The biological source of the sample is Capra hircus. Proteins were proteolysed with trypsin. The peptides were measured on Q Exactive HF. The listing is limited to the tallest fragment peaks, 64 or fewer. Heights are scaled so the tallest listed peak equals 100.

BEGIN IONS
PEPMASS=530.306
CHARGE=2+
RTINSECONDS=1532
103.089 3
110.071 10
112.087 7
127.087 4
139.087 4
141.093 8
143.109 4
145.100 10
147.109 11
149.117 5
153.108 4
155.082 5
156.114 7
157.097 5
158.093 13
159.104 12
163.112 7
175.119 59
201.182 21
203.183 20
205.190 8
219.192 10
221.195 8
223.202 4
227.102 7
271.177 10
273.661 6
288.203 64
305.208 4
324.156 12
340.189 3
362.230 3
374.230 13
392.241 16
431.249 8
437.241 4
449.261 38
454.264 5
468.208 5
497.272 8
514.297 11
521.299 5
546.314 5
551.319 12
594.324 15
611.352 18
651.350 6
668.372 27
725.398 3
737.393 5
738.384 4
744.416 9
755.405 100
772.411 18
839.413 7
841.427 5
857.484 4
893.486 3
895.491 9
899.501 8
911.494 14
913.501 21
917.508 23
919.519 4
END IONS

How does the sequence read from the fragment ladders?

Precursor record: m/z 530.306 | charge 2+ | neutral mass 1058.597 Da.

With water plus a proton (19.018) as the starting point, the y ladder from the C-terminus reads:
y1 175.119: +156.101 = R
y2 288.203: +113.084 = L/I
y4 514.297: +226.094 = possibly E + P
y5 611.352: +97.055 = P
y6 668.372: +57.020 = G
Whole peptide (MH+) minus the last y ion: 391.23 = S with the terminal +304.21

The b series goes from the N-terminus, and its starting value is a proton (1.007):
b1 392.241: +391.234 = S with the terminal +304.21
b2 449.261: +57.020 = G
b3 546.314: +97.053 = P
b5 772.411: +226.097 = possibly E + P
Gap from the last b ion to MH+ - H2O: 269.18 = possibly L/I + R

Putting the steps together: [iTRAQ8plex]-SGP<gap 226.097>LR. This is not a full sequence. Mass does not tell L from I, so L stands for either.

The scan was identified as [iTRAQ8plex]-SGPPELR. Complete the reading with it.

PE accounts for the 226.097 gap (calc. 226.095).
The peptide's calculated mass is 1058.603 Da.

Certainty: 0.95
What each peak is: 112.087 [imm(R-NH3)], 127.087 [internal GP-CO], 155.082 [internal GP], 158.093 [y1-NH3], 175.119 [y1], 227.102 [internal PE], 271.177 [y2-NH3], 288.203 [y2], 324.156 [internal PPE], 340.189 [internal PEL], 392.241 [b1], 431.249 [b2-H2O], 437.241 [internal PPEL], 449.261 [b2], 497.272 [y4-NH3], 514.297 [y4], 521.299 [precursor-H2O^2], 546.314 [b3], 594.324 [y5-NH3], 611.352 [y5], 651.350 [y6-NH3], 668.372 [y6], 744.416 [a5], 772.411 [b5]